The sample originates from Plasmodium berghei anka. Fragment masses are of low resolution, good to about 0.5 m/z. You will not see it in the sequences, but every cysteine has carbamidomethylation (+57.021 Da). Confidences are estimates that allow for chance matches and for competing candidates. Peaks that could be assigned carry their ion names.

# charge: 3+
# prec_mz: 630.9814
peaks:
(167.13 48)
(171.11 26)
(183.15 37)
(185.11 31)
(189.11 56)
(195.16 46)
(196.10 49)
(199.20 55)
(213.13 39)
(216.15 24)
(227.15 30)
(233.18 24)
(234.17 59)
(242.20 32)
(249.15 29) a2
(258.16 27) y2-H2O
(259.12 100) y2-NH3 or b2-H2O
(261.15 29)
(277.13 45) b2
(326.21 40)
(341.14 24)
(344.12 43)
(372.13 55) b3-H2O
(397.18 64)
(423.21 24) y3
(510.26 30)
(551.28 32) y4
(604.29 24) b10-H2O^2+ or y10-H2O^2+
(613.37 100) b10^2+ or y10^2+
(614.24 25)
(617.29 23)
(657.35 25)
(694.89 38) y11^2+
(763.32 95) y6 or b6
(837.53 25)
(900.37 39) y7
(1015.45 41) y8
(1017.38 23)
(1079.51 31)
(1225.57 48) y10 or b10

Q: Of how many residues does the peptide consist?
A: Residue count: 15.

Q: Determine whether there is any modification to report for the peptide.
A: Yes, the peptide has oxidation on M2.

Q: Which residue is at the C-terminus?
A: K, lysine.

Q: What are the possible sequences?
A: EM(ox)ILYPIDHPDKFEK - near certain

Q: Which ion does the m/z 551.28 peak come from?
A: The ion y4 gives the peak at m/z 551.28; it corresponds to the last 4 residues (KFEK), charge 1+.

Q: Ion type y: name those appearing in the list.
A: y3, y4, y7, y8 and y11.

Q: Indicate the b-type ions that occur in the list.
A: b2.